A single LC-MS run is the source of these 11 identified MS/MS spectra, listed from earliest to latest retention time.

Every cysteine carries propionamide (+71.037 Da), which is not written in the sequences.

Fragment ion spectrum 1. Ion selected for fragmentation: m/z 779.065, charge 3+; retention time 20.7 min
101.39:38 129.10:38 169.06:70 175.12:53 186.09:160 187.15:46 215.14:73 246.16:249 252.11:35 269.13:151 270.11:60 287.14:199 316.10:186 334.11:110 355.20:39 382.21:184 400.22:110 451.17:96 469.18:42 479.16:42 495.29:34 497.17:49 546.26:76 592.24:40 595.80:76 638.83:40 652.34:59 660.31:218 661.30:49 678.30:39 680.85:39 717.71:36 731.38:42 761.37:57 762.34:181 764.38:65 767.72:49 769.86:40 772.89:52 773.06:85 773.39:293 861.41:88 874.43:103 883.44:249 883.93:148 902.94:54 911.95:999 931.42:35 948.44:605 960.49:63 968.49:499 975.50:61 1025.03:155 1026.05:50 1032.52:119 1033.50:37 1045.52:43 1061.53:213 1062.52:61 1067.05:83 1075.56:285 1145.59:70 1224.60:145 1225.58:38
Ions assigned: y1 at 175.12, y2 at 246.16, y5 at 546.26, y6 at 660.31, y7 at 773.39, y8 at 874.43, y9 at 975.50, y10 at 1032.52, y11 at 1145.59, y16 2+ at 883.44, y17 2+ at 911.95, y18 2+ at 968.49, y19 2+ at 1025.03, b2 at 186.09, b3 at 287.14, b4 at 400.22, b10 at 1075.56, b11 2+ at 595.80, b12 2+ at 652.34, b13 2+ at 680.85, b14 2+ at 731.38, b20 2+ at 1045.52, y17-H2O 2+ at 902.94, y20-NH3 2+ at 1067.05, b2-NH3 at 169.06, b3-H2O at 269.13, b3-NH3 at 270.11, b4-H2O at 382.21, b5-H2O at 495.29, b15-H2O 2+ at 772.89, p-H2O 3+ at 773.06, int(TL-CO) at 187.15, int(TL) at 215.14
Candidate: GQTLIGPHRDDLGTTINGQDAR (prob. 0.99)
Protein match: DNA replication and repair protein RecF (recF, A0A1M6D1F7); Observed mass: 2334.173 Da
Likely interfering peptide: EGM[Oxidation]YISVNAEDASR/2 at m/z 779.35, with b3 at 334.11, b4 at 497.17, y7 at 762.34, y8 at 861.41, y9 at 948.44, y10 at 1061.53, y11 at 1224.60

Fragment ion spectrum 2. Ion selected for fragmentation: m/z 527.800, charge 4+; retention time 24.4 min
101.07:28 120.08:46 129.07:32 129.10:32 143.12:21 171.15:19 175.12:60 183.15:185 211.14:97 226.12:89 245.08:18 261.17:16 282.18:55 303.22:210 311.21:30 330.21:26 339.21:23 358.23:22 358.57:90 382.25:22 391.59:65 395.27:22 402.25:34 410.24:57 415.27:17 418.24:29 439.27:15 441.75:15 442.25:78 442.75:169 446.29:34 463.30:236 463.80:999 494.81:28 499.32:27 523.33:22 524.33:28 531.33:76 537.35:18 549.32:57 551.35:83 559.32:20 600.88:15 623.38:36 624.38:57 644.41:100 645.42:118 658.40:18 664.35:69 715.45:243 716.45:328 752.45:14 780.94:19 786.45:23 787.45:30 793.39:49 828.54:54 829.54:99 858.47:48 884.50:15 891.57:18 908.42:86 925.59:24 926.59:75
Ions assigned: y1 at 175.12, y3 at 402.25, y4 at 549.32, y5 at 664.35, y6 at 793.39, y7 at 908.42, b4 2+ at 261.17, b7 at 891.57, b8 2+ at 494.81, b8 3+ at 330.21, b9 2+ at 551.35, b10 2+ at 600.88, b11 2+ at 658.40, b11 3+ at 439.27, imm F at 120.08
Candidate: RHKVEKLPIVDEDFNLR (prob. 0.90)
Protein match: Inosine-5'-monophosphate dehydrogenase (guaB, A0A1M6CIL3); Observed mass: 2107.171 Da

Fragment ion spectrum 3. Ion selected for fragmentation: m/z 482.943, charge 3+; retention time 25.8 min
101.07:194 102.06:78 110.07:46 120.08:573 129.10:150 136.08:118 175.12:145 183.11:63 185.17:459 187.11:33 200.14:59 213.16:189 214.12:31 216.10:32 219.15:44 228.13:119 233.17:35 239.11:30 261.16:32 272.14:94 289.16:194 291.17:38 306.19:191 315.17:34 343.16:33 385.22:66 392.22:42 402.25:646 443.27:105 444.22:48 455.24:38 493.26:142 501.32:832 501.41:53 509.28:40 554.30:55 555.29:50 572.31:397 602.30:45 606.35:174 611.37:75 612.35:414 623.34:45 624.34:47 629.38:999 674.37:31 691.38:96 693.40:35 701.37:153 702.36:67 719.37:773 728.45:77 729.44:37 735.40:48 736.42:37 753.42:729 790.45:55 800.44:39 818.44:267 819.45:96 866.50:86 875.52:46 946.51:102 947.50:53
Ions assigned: y1 at 175.12, y2 at 289.16, y3 at 402.25, y4 at 501.32, y5 at 629.38, y6 at 728.45, y7 at 875.52, b4 at 443.27, b5 at 572.31, b6 at 719.37, b7 at 818.44, b8 at 946.51, y2-NH3 at 272.14, y3-NH3 at 385.22, y5-NH3 at 612.35, b5-H2O at 554.30, b6-H2O at 701.37, b7-H2O at 800.44, a6 at 691.38, a7 at 790.45, int(VQ-CO) at 200.14, int(NV) at 214.12, int(TN) at 216.10, int(VQ) at 228.13, int(TNV) at 315.17, int(NVE) at 343.16, imm Q at 101.07, imm E at 102.06, imm F at 120.08
Candidate: KTNVEFVQVLNR (prob. 0.99)
Protein match: Diaminopimelate epimerase (dapF, A0A1M6BQT5); Observed mass: 1445.807 Da
Likely interfering peptide: VIFLTTGSK/2 at m/z 483.29, with b2 at 213.16, y3 at 291.17, y4 at 392.22, y5 at 493.26, y6 at 606.35, y7 at 753.42, y8 at 866.50

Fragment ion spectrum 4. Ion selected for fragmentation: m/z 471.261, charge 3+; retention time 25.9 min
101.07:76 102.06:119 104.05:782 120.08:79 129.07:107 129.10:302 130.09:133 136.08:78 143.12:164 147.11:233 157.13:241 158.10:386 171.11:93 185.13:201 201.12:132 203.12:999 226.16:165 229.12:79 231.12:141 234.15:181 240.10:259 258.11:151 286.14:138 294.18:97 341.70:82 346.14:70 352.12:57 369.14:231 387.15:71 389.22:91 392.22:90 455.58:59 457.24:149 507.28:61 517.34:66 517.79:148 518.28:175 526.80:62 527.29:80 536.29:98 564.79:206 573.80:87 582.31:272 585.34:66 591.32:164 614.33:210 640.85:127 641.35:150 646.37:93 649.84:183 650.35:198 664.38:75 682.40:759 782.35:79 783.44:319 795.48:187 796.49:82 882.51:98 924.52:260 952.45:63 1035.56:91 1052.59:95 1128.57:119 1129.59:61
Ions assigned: y1 at 147.11, y2 at 234.15, y5 at 517.34, y6 at 646.37, y7 at 783.44, y7 2+ at 392.22, y8 at 882.51, y9 2+ at 507.28, y10 at 1128.57, y10 2+ at 564.79, y11 2+ at 614.33, y12 2+ at 649.84, b2 at 185.13, b9 at 952.45, y1-H2O at 129.10, y1-NH3 at 130.09, y12-H2O 2+ at 640.85, a2 at 157.13, int(AVD) at 286.14, int(VDM) at 346.14, imm E at 102.06, imm M at 104.05, y12-H2O 2+ iso1 at 641.35, y12 2+ iso1 at 650.35
Candidate: IAVDMVHEGLISK (prob. 0.99)
Protein match: Pyruvate, phosphate dikinase (SAMN02745219_00017, A0A1M6A5N3); Observed mass: 1410.761 Da
Likely interfering peptide: MVEQELPKYFK/3 at m/z 471.25, with b2 at 231.12, y2 at 294.18, y3 at 457.24, y4 at 585.34, y5 at 682.40, y6 at 795.48, y7 at 924.52, y8 at 1052.59

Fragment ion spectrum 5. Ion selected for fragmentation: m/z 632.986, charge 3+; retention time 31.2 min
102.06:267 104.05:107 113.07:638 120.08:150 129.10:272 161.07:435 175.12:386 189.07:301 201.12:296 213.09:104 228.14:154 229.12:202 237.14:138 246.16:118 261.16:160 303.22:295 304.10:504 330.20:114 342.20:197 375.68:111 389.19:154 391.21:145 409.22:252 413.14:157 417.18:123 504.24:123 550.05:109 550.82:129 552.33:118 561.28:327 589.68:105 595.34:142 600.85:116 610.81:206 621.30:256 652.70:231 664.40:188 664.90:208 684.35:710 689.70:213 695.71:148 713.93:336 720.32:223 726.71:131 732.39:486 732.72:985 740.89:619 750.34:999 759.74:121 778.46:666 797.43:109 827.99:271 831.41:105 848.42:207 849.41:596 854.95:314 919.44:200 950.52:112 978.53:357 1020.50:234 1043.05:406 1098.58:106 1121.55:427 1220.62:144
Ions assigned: y1 at 175.12, y2 at 246.16, y4 at 504.24, y6 at 720.32, y7 at 848.42, y8 at 919.44, y9 at 1020.50, y10 at 1121.55, y10 2+ at 561.28, y11 at 1220.62, y11 2+ at 610.81, y12 2+ at 684.35, y13 2+ at 740.89, y14 2+ at 797.43, y15 2+ at 854.95, b2 at 189.07, b3 at 304.10, b4 at 417.18, a2 at 161.07, a4 at 389.19, int(DII) at 342.20, imm E at 102.06, imm M at 104.05, imm F at 120.08
Candidate: GMDIIFVTTAKTDEEAR (prob. 0.99)
Protein match: Large ribosomal subunit protein uL5 (rplE, A0A1M6G908); Observed mass: 1895.936 Da
Likely interfering peptide: HVATPDEVVQEGDEVEVKVLNVDRAEKR/5 at m/z 632.93, with b2 at 237.14, y2 at 303.22, b4 at 409.22, b6 at 621.30, b7 at 750.34, b8 at 849.41

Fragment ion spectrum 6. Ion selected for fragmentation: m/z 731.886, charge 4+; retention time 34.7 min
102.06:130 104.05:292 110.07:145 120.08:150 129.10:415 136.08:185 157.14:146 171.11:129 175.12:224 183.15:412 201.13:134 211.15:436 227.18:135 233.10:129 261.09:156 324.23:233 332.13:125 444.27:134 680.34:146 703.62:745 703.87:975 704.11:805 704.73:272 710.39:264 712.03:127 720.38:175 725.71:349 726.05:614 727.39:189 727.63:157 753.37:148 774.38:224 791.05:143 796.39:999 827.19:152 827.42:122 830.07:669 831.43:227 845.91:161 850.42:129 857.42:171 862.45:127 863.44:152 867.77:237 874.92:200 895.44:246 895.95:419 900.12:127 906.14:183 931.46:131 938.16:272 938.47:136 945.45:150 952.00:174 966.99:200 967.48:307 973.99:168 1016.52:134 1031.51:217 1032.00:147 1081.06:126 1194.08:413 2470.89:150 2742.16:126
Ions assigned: y1 at 175.12, y13 2+ at 774.38, y15 2+ at 895.44, y16 2+ at 952.00, y17 2+ at 1016.52, y20 2+ at 1194.08, y20 3+ at 796.39, y21 3+ at 830.07, y22 3+ at 867.77, b2 at 211.15, b3 at 324.23, b19-NH3 2+ at 1081.06, a2 at 183.15, p-H2O 4+ at 727.39, p-NH3 4+ at 727.63, imm E at 102.06, imm M at 104.05
Candidate: IPLLTPEEEIELAKRMEQGDEEAKR (prob. 0.90)
Protein match: RNA polymerase sigma factor SigA (sigA, A0A1M6A647); Observed mass: 2923.515 Da

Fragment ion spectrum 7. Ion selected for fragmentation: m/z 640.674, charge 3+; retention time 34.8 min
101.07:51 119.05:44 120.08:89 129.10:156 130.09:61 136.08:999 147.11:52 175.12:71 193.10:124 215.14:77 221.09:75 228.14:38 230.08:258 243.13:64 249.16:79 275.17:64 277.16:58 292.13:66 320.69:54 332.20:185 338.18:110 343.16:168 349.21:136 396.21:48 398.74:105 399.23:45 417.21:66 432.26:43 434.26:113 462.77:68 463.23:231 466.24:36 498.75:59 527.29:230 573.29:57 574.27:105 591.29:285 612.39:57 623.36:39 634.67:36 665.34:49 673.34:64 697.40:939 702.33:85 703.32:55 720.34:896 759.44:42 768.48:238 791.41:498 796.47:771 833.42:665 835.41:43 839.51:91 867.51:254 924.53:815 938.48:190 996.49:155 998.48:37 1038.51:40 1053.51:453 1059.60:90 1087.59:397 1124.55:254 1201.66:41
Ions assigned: y1 at 147.11, y3 at 275.17, y4 at 332.20, y5 at 463.23, y6 at 591.29, y7 at 720.34, y8 at 833.42, y8 2+ at 417.21, y9 at 996.49, y9 2+ at 498.75, y10 at 1053.51, y11 at 1124.55, b4 at 527.29, b5 2+ at 320.69, b6 at 697.40, b6 2+ at 349.21, b7 at 796.47, b7 2+ at 398.74, b8 at 867.51, b8 2+ at 434.26, b9 at 924.53, b9 2+ at 462.77, b10 at 1087.59, y1-H2O at 129.10, y1-NH3 at 130.09, y6-NH3 at 574.27, y7-H2O at 702.33, y7-NH3 at 703.32, b5-NH3 at 623.36, a7 at 768.48, a8 at 839.51, a10 at 1059.60, p-H2O 3+ at 634.67, int(GY-CO) at 193.10, int(EL-CO) at 215.14, int(GY) at 221.09, int(GVA) at 228.14, int(EL) at 243.13, int(YL-CO) at 249.16, int(YL) at 277.16, int(AGY) at 292.13, imm Q at 101.07, imm Y at 136.08
Candidate: RLQELGVAGYLEQMGGAK (prob. 0.99)
Protein match: N5-carboxyaminoimidazole ribonucleotide mutase (purE, A0A1M6IVV6); Observed mass: 1919.000 Da

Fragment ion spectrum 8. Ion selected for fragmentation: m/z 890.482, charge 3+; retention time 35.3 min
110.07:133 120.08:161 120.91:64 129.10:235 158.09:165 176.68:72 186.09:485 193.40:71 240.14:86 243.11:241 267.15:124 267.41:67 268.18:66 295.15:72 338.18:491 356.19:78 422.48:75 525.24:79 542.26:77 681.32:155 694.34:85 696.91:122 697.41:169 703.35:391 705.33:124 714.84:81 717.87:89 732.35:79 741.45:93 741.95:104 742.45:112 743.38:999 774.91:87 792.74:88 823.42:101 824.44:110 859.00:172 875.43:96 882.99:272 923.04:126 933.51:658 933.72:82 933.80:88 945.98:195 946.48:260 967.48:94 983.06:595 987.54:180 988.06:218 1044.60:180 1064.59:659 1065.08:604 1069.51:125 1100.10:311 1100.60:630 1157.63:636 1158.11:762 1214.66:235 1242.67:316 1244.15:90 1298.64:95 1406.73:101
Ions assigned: y14 2+ at 696.91, y18 2+ at 882.99, y19 2+ at 933.51, y20 2+ at 983.06, y21 2+ at 1064.59, y22 2+ at 1100.10, y23 2+ at 1157.63, y25 2+ at 1242.67, b2 at 186.09, b3 at 243.11, b4 at 356.19, b6 at 542.26, b7 at 705.33, b4-H2O at 338.18, b6-NH3 at 525.24, a2 at 158.09, y14 2+ iso1 at 697.41, y22 2+ iso1 at 1100.60
Candidate: NAGLDAYVTGSLDRPVTPGNIALAAGR (prob. 0.90)
Protein match: Transcription-repair-coupling factor (mfd, A0A1M6CV86); Observed mass: 2668.424 Da

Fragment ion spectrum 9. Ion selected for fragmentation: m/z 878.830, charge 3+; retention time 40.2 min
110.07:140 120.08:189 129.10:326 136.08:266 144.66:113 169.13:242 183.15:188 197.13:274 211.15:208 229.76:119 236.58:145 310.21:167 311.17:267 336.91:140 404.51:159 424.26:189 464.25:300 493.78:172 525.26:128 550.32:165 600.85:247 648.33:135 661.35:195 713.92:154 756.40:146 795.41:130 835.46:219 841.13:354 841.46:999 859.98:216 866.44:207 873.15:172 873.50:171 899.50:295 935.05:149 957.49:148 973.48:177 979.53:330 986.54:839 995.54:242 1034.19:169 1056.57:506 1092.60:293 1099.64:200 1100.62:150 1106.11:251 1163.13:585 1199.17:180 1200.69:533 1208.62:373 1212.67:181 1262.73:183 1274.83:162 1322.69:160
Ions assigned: y4 at 464.25, y8 at 899.50, y9 at 986.54, y9 2+ at 493.78, y10 at 1099.64, y10 2+ at 550.32, y11 at 1200.69, y11 2+ at 600.85, y13 2+ at 713.92, y19 2+ at 1056.57, y20 2+ at 1106.11, y21 2+ at 1163.13, y22 2+ at 1212.67, y23 3+ at 841.13, b2 at 211.15, b3 at 310.21, b4 at 424.26, b11 at 1208.62, y1-H2O at 129.10, a2 at 183.15, p-NH3 3+ at 873.15, int(PV-CO) at 169.13, int(PV) at 197.13, imm H at 110.07, imm Y at 136.08, y23 3+ iso1 at 841.46
Candidate: IPVNVDELNVDLLTISGHKIYGPK (prob. 0.90)
Protein match: Cysteine desulfurase IscS (iscS, A0A1M6IDC8); Observed mass: 2633.468 Da

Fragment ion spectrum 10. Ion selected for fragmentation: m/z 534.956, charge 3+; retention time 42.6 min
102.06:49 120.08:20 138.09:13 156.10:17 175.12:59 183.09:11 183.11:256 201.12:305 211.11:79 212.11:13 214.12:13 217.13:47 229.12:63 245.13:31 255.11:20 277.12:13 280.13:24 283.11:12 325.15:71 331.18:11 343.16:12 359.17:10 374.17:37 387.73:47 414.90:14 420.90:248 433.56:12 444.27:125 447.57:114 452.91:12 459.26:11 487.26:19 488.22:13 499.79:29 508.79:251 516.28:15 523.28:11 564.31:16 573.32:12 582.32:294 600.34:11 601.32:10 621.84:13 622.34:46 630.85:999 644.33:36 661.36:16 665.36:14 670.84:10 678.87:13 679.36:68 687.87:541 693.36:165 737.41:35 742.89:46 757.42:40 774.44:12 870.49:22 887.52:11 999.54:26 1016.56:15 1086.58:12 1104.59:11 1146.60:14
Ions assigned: y1 at 175.12, y5 at 661.36, y5 2+ at 331.18, y6 at 774.44, y6 2+ at 387.73, y7 2+ at 444.27, y8 at 1016.56, y8 2+ at 508.79, y9 2+ at 582.32, y10 2+ at 630.85, y10 3+ at 420.90, y11 2+ at 687.87, y12 2+ at 737.41, b2 at 229.12, b3 at 343.16, y4-NH3 at 516.28, y5-NH3 at 644.33, y6-NH3 at 757.42, y8-NH3 at 999.54, y8-H2O 2+ at 499.79, y9-H2O 2+ at 573.32, y10-H2O 2+ at 621.84, y10-NH3 2+ at 622.34, y11-H2O 2+ at 678.87, y11-NH3 2+ at 679.36, b2-H2O at 211.11, b3-H2O at 325.15, a1 at 102.06, a2 at 201.12, int(VN) at 214.12, int(PF-CO) at 217.13, int(PF) at 245.13, int(FE) at 277.12, int(NPF) at 359.17, int(PFE) at 374.17, int(PFEI) at 487.26, int(NPFE) at 488.22, int(PFEII) at 600.34, imm F at 120.08
Candidate: EVNPFEIIQAMRR (prob. 0.99)
Observed mass: 1601.846 Da

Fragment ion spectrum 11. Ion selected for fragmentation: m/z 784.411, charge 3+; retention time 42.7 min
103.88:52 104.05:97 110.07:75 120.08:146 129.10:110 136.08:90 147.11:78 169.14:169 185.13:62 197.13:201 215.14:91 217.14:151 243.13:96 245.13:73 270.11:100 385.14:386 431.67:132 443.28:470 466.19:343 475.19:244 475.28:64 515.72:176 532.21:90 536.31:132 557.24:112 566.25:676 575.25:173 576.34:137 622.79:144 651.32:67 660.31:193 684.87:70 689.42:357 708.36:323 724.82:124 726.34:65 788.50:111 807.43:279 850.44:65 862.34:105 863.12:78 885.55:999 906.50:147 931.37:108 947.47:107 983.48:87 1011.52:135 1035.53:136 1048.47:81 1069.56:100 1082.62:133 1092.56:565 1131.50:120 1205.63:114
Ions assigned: y1 at 147.11, y5 at 475.28, y6 at 576.34, y7 at 689.42, y8 at 788.50, y9 at 885.55, y9 2+ at 443.28, y14 2+ at 684.87, b2 at 243.13, b8 at 983.48, y1-H2O at 129.10, y11-NH3 at 1082.62, a2 at 215.14, int(PGD) at 270.11, int(PGDD) at 385.14, imm F at 120.08, imm Y at 136.08
Candidate: ELLSTYEFPGDDVPVITGSALK (prob. 0.90)
Protein match: Elongation factor Tu (tuf, A0A1M6M036); Observed mass: 2350.211 Da

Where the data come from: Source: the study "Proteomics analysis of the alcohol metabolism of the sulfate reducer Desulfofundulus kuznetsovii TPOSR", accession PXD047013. Sampled organism(s): Desulfofundulus sp. TPOSR. The sample: strain: TPOSR (DSM 110707); genome: GCF_011393055.1; material: cells; treatment: lactate (20 mM) as electron donor; time: mid-exponential phase. Protease used: trypsin. How were the spectra acquired? On Orbitrap Exploris 480, using HCD.